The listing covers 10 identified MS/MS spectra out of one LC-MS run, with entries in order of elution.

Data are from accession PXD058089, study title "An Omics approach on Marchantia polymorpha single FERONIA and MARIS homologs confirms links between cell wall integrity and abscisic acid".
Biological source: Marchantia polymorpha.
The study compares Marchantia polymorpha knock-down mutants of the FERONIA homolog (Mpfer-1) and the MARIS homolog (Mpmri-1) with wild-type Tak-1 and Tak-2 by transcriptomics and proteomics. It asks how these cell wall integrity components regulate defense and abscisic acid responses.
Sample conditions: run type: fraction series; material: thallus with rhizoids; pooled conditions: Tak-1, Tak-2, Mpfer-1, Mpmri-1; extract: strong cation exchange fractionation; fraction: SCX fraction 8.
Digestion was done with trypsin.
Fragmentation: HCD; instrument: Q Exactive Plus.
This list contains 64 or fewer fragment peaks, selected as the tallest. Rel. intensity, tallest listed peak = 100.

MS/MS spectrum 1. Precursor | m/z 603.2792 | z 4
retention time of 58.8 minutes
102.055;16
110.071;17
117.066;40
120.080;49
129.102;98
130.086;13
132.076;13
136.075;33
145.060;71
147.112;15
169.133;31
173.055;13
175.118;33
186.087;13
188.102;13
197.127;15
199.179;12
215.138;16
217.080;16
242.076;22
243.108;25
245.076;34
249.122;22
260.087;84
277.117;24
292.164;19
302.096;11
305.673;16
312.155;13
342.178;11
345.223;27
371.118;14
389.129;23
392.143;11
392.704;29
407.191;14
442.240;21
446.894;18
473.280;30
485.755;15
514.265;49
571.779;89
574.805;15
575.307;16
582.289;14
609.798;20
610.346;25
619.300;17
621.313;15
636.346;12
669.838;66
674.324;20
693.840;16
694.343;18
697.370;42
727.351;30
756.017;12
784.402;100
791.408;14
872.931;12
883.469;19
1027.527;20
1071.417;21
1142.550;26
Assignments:
- 175.118: y1
- 345.223: y3
- 473.280: y4
- 305.673: y5++
- 697.370: y6
- 784.402: y7
- 392.704: y7++
- 883.469: y8
- 442.240: y8++
- 485.755: y9++
- 1027.527: y10
- 514.265: y10++
- 1142.550: y11
- 571.779: y11++
- 621.313: y12++
- 669.838: y13++
- 446.894: y13+++
- 727.351: y14++
- 872.931: y16++
- 582.289: y16+++
- 674.324: y18+++
- 145.060: b2
- 260.087: b3
- 389.129: b4
- 1071.417: b9
- 242.076: b3-H2O
- 371.118: b4-H2O
- 117.066: a2
- 169.133: int(PV-CO)
- 173.055: int(GD)
- 186.087: int(QG)
- 197.127: int(PV)
- 217.080: int(DE-CO)
- 245.076: int(DE)
- 249.122: int(EF-CO)
- 277.117: int(EF)
- 292.164: int(YK)
- 302.096: int(GDE)
- 312.155: int(DPV)
- 392.143: int(DEF)
- 407.191: int(YKD)
- 102.055: immonium E
- 110.071: immonium H
- 120.080: immonium F
- 136.075: immonium Y
Plausible peptides: {"SGDEFEYKDPVDGSVSSHQGIR isolated at M+1": 0.99}

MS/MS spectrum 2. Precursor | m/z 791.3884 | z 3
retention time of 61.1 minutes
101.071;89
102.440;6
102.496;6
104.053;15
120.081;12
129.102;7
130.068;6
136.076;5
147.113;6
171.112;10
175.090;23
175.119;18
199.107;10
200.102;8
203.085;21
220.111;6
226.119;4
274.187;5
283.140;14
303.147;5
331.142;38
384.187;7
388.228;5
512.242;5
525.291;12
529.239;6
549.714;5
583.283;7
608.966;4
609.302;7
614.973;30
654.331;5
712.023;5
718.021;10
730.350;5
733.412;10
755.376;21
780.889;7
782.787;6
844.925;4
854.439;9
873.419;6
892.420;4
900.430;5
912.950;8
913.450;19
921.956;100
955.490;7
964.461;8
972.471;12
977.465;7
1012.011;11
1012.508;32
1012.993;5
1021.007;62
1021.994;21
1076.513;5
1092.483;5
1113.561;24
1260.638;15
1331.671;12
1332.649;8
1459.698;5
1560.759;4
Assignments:
- 175.119: y1
- 274.187: y2
- 388.228: y3
- 525.291: y4
- 654.331: y5
- 755.376: y6
- 854.439: y7
- 955.490: y8
- 1012.508: y9
- 1113.561: y10
- 1260.638: y11
- 1331.671: y12
- 1560.759: y14
- 780.889: y14++
- 844.925: y15++
- 873.419: y16++
- 921.956: y17++
- 972.471: y18++
- 1021.007: y19++
- 203.085: b2
- 331.142: b3
- 529.239: b5
- 912.950: y17-H2O++
- 913.450: y17-NH3++
- 1012.011: y19-H2O++
- 1076.513: y20-NH3++
- 175.090: a2
- 303.147: a3
- 171.112: int(PT-CO)
- 199.107: int(PT)
- 200.102: int(AQ)
- 226.119: int(QP)
- 283.140: int(PGQ)
- 384.187: int(TPGQ)
- 512.242: int(PGQTQ)
- 583.283: int(PGQTQA)
- 101.071: immonium Q
- 104.053: immonium M
- 120.081: immonium F
Plausible peptides: {"MAQPTPGQTQAFTGTVTEHNVR isolated at M+1": 0.99}

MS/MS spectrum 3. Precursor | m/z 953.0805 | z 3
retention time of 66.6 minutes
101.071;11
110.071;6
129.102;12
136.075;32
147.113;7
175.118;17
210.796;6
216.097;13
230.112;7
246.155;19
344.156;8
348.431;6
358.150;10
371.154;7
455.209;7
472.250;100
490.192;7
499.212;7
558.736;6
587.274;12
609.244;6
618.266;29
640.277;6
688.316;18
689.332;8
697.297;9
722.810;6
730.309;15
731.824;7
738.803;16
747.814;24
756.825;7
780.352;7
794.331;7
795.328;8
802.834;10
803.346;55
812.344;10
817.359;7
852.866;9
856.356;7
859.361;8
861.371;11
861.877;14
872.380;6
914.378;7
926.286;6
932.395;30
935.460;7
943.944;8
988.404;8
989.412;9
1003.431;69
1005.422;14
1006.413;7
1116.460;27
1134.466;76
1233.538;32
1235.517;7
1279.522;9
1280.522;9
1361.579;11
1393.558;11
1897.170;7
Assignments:
- 175.118: y1
- 246.155: y2
- 472.250: y4
- 587.274: y5
- 688.316: y6
- 803.346: y7
- 932.395: y8
- 1003.431: y9
- 1134.466: y10
- 1233.538: y11
- 1361.579: y12
- 731.824: y13++
- 455.209: b4
- 618.266: b5
- 859.361: b8
- 988.404: b9
- 1116.460: b10
- 558.736: b10++
- 1279.522: b11
- 640.277: b11++
- 1393.558: b12
- 697.297: b12++
- 747.814: b13++
- 861.371: b15++
- 914.378: y8-H2O
- 722.810: y13-H2O++
- 861.877: y15-NH3++
- 738.803: b13-H2O++
- 802.834: b14-H2O++
- 852.866: b15-NH3++
- 216.097: int(NT)
- 230.112: int(TQ)
- 344.156: int(NTQ)
- 358.150: int(HGY)
- 371.154: int(PGSE)
- 499.212: int(PGSEQ)
- 101.071: immonium Q
- 110.071: immonium H
- 136.075: immonium Y
- 989.412: b9 iso1
- 1280.522: b11 iso1
Plausible peptides: {"YPHGYPGSEQYNTQVMAEDTDPEAR isolated at M+2": 0.99}

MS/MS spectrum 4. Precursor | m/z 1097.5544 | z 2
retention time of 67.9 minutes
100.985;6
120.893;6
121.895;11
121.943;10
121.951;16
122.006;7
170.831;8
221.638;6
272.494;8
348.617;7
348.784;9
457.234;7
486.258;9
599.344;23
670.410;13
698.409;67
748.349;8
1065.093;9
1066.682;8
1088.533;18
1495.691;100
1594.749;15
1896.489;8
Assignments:
- 486.258: b4
- 599.344: b5
- 698.409: b6
- 1495.691: b13
- 748.349: b13++
- 1594.749: b14
- 1088.533: precursor-NH3++
- 457.234: int(EDIV)
Plausible peptides: {"KLEDIVPSSHNC(+57.02)DVPEVVR isolated at M+1": 0.90}

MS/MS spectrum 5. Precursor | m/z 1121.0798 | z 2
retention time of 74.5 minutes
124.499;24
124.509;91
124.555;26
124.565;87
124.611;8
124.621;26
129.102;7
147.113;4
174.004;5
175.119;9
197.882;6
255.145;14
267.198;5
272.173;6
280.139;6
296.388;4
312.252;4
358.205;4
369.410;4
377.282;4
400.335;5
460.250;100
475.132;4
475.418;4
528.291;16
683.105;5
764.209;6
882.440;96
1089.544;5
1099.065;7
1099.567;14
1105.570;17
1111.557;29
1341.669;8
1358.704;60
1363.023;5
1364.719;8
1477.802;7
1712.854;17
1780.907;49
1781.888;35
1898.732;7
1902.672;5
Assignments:
- 175.119: y1
- 272.173: y2
- 460.250: y4
- 1358.704: y13
- 1712.854: y17
- 528.291: b5
- 882.440: b9
- 1364.719: b14
- 1477.802: b15
- 1780.907: b18
- 255.145: y2-NH3
- 1341.669: y13-NH3
- 1111.557: precursor-H2O++
Plausible peptides: {"SGVQRPAADQGIAIIGMDTSPR isolated at M+1": 0.90}

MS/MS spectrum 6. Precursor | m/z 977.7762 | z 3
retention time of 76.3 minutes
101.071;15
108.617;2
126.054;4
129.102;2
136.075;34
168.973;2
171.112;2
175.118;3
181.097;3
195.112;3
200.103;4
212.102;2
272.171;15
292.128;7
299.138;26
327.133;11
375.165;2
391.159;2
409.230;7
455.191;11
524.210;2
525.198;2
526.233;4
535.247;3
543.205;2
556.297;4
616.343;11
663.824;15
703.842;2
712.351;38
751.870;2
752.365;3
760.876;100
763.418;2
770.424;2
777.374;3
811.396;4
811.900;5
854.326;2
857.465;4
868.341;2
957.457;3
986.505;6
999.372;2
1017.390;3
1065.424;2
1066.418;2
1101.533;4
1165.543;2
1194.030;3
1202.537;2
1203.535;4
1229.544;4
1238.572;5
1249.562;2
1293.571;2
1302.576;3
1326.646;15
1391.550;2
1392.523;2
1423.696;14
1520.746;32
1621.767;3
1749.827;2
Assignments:
- 175.118: y1
- 272.171: y2
- 409.230: y3
- 556.297: y4
- 770.424: y6
- 857.465: y7
- 986.505: y8
- 1101.533: y9
- 1326.646: y11
- 663.824: y11++
- 1423.696: y12
- 712.351: y12++
- 1520.746: y13
- 760.876: y13++
- 1621.767: y14
- 811.396: y14++
- 1749.827: y16
- 1202.537: y22++
- 327.133: b2
- 455.191: b3
- 526.233: b4
- 1017.390: b9
- 703.842: y12-NH3++
- 751.870: y13-H2O++
- 752.365: y13-NH3++
- 1194.030: y22-NH3++
- 1229.544: y23-NH3++
- 1293.571: y24-NH3++
- 868.341: b8-H2O
- 999.372: b9-H2O
- 1391.550: b13-H2O
- 1392.523: b13-NH3
- 299.138: a2
- 195.112: int(PP)
- 200.103: int(QA)
- 292.128: int(YQ)
- 535.247: int(PPPQD)
- 101.071: immonium Q
- 136.075: immonium Y
- 811.900: y14++ iso1
Plausible peptides: {"YYQAGSSEMYGATPPPQDESTLFHPR isolated at M+2": 0.99}

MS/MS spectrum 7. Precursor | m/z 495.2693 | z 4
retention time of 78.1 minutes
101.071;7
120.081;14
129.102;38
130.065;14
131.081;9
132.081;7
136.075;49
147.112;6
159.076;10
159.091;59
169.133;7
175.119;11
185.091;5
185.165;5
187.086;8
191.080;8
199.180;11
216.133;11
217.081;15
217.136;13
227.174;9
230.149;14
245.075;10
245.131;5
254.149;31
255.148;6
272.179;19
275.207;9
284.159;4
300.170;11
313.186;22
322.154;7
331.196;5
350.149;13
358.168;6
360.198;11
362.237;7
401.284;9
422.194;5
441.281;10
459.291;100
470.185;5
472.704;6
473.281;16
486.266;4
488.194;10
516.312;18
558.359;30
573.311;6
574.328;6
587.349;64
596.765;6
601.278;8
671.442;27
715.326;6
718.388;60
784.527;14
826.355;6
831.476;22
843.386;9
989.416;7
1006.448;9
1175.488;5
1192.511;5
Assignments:
- 147.112: y1
- 275.207: y2
- 362.237: y3
- 459.291: y4
- 230.149: y4++
- 558.359: y5
- 671.442: y6
- 784.527: y7
- 245.075: b2
- 187.086: b3++
- 488.194: b4
- 601.278: b5
- 715.326: b6
- 358.168: b6++
- 843.386: b7
- 422.194: b7++
- 1006.448: b8
- 1192.511: b9
- 596.765: b9++
- 129.102: y1-H2O
- 441.281: y4-H2O
- 470.185: b4-H2O
- 826.355: b7-NH3
- 989.416: b8-NH3
- 1175.488: b9-NH3
- 217.081: a2
- 185.091: int(PS)
- 199.180: int(II-CO)
- 216.133: int(SK)
- 227.174: int(II)
- 284.159: int(VPS)
- 300.170: int(WI)
- 313.186: int(PSK)
- 322.154: int(YW-CO)
- 350.149: int(YW)
- 101.071: immonium Q
- 136.075: immonium Y
- 159.091: immonium W
Plausible peptides: {"DEKDLNQYWIIVPSKK isolated at M+2": 0.99}

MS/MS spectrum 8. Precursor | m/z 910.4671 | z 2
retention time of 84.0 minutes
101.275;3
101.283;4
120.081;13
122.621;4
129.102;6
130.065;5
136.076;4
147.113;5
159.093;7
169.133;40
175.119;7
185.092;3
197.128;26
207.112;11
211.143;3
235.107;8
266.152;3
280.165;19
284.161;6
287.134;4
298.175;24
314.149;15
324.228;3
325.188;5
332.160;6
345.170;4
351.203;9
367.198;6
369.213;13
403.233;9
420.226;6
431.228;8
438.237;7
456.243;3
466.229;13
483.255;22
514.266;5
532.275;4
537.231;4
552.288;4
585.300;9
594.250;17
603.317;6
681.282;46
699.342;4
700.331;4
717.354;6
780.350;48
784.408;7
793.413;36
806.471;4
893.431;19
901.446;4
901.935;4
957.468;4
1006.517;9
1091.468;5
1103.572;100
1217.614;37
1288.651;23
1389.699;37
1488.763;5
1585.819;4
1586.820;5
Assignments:
- 147.113: y1
- 537.231: y4
- 594.250: y5
- 681.282: y6
- 780.350: y7
- 893.431: y8
- 1006.517: y9
- 1103.572: y10
- 552.288: y10++
- 1217.614: y11
- 1288.651: y12
- 1389.699: y13
- 1488.763: y14
- 1585.819: y15
- 793.413: y15++
- 235.107: b2
- 332.160: b3
- 431.228: b4
- 532.275: b5
- 603.317: b6
- 717.354: b7
- 129.102: y1-H2O
- 784.408: y15-H2O++
- 314.149: b3-H2O
- 514.266: b5-H2O
- 585.300: b6-H2O
- 699.342: b7-H2O
- 700.331: b7-NH3
- 207.112: a2
- 403.233: a4
- 169.133: int(PV-CO)
- 185.092: int(SP)
- 197.128: int(PV)
- 211.143: int(PL)
- 280.165: int(PVT-H2O)
- 284.161: int(SPV)
- 287.134: int(TAN)
- 298.175: int(PVT)
- 324.228: int(PLI)
- 325.188: int(NPL)
- 369.213: int(PVTA)
- 483.255: int(PVTAN)
- 120.081: immonium F
- 159.093: immonium W
- 1586.820: y15 iso1
Plausible peptides: {"FSPVTANPLIVSGGW(+31.99)DK": 0.85, "anything else": 0.15}

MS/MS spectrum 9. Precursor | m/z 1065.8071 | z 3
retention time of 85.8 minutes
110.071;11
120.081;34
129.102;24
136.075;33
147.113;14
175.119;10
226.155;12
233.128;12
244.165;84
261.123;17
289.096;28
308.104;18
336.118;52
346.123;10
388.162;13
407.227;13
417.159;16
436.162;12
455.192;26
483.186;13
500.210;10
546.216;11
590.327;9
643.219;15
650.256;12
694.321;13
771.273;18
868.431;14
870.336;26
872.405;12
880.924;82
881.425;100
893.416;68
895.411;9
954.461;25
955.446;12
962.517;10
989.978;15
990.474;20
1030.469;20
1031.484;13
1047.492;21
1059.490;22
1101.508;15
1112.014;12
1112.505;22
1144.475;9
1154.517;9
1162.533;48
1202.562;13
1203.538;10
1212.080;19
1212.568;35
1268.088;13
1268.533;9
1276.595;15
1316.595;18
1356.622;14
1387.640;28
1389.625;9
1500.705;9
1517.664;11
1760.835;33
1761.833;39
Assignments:
- 147.113: y1
- 244.165: y2
- 407.227: y3
- 893.416: y8
- 1030.469: y9
- 1101.508: y10
- 1202.562: y11
- 1316.595: y12
- 1387.640: y13
- 694.321: y13++
- 1500.705: y14
- 1760.835: y16
- 880.924: y16++
- 954.461: y17++
- 989.978: y18++
- 1047.492: y19++
- 1112.014: y20++
- 1162.533: y21++
- 1212.080: y22++
- 336.118: b3
- 483.186: b4
- 643.219: b5
- 771.273: b6
- 870.336: b7
- 129.102: y1-H2O
- 226.155: y2-H2O
- 872.405: y16-NH3++
- 1203.538: y22-NH3++
- 455.192: a4
- 233.128: int(PY-CO)
- 261.123: int(PY)
- 289.096: int(C(+57.02)Q)
- 308.104: int(FC(+57.02))
- 346.123: int(TED)
- 388.162: int(C(+57.02)QV)
- 417.159: int(TEDA)
- 436.162: int(FC(+57.02)Q)
- 650.256: int(PTGC(+57.02)AY)
- 110.071: immonium H
- 120.081: immonium F
- 136.075: immonium Y
- 881.425: y16++ iso1
- 990.474: y18++ iso1
- 1761.833: y16 iso1
Plausible peptides: {"YGDFC(+57.02)QVTEDAFPYIANTAHPTGC(+57.02)AYPK isolated at M+2": 0.99}

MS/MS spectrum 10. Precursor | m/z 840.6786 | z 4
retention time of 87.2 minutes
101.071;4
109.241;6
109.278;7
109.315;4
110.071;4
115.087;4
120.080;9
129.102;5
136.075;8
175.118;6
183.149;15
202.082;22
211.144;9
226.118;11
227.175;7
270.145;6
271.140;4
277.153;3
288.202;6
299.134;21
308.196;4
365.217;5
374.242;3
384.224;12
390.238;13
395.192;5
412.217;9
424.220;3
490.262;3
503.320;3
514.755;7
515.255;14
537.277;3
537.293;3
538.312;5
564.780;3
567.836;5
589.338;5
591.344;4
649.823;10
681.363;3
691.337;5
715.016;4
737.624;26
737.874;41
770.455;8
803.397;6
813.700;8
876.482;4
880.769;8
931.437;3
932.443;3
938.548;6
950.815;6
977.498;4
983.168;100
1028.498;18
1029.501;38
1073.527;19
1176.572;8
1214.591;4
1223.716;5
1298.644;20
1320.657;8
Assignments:
- 175.118: y1
- 591.344: y5
- 876.482: y8
- 564.780: y10++
- 1214.591: y21++
- 1320.657: y23++
- 880.769: y23+++
- 950.815: y25+++
- 983.168: y26+++
- 202.082: b2
- 299.134: b3
- 412.217: b4
- 1028.498: b28+++
- 395.192: b4-NH3
- 271.140: a3
- 384.224: a4
- 308.196: int(PLP)
- 101.071: immonium Q
- 110.071: immonium H
- 120.080: immonium F
Plausible peptides: {"SNPLPPLPDQVFVRPDEDLTHDAVDTTLTR isolated at M+1": 0.90}